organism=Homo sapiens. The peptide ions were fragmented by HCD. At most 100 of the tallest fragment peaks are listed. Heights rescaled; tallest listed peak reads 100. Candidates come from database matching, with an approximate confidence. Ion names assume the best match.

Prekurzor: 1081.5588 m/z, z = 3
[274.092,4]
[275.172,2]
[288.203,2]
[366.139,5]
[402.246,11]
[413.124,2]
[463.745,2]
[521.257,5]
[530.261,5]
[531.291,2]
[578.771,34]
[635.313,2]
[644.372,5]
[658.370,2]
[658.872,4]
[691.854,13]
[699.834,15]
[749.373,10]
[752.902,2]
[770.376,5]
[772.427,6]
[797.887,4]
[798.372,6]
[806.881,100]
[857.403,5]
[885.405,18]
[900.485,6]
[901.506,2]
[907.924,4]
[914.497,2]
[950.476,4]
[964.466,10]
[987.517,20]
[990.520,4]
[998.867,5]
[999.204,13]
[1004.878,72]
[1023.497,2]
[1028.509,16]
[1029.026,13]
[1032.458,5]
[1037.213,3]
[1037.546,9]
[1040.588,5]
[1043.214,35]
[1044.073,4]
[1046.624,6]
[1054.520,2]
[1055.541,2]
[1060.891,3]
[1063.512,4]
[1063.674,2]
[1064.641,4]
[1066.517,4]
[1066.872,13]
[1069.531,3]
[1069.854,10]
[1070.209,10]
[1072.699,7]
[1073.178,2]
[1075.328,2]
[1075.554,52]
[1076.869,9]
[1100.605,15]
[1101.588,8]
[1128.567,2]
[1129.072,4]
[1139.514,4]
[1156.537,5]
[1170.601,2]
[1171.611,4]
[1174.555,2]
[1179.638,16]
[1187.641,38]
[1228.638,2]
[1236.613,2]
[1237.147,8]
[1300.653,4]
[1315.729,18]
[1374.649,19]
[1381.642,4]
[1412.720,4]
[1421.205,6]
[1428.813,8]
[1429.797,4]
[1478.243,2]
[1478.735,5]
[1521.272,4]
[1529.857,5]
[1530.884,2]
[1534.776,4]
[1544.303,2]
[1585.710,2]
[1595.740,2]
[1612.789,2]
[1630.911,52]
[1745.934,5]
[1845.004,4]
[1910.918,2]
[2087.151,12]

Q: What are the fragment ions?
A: {"288.203": "y2+ +IR", "402.246": "y3+ +N", "531.291": "y4+ +E", "644.372": "y5+ +I", "772.427": "y6+ +Q", "900.485": "y7+ +Q", "987.517": "y8+ +S", "1100.605": "y9+ +L", "1187.641": "y10+ +S", "1315.729": "y11+ +K", "658.370": "y11++", "1428.813": "y12+ +L", "1529.857": "y13+ +T", "1630.911": "y14+ +T", "1745.934": "y15+ +D", "1845.004": "y16+ +V", "2087.151": "y18+ +LE", "1044.073": "y18++", "1101.588": "y19++ +D", "1179.638": "y20++ +R", "1237.147": "y21++ +D", "1004.878": "y26+++", "1043.214": "y27+++ +D", "770.376": "b7+", "885.405": "b8+ +D", "521.257": "b9++ +R", "1156.537": "b10+ +D", "578.771": "b10++", "635.313": "b11++ +L", "699.834": "b12++ +E", "749.373": "b13++ +V", "806.881": "b14++ +D", "857.403": "b15++ +T", "907.924": "b16++ +T", "964.466": "b17++ +L", "1028.509": "b18++ +K", "1128.567": "b20++ +SL", "1421.205": "b25++", "1478.243": "b26++ +N", "1534.776": "b27++ +I", "1170.601": "y10-NH3+", "914.497": "y16-NH3++", "1228.638": "y21-NH3++", "1023.497": "b9-H2O+", "1139.514": "b10-NH3+", "1381.642": "b12-NH3+", "1595.740": "b14-NH3+", "797.887": "b14-H2O++", "798.372": "b14-NH3++", "1910.918": "b17-NH3+", "1063.512": "b19-NH3++", "1412.720": "b25-NH3++", "1075.554": "prec-H2O+++", "1129.072": "b20++ isotope", "1478.735": "b26++ isotope"}

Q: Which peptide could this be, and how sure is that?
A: DDANVVRDRDLEVDTTLKSLSQQIENIR
Chance of being right: 99%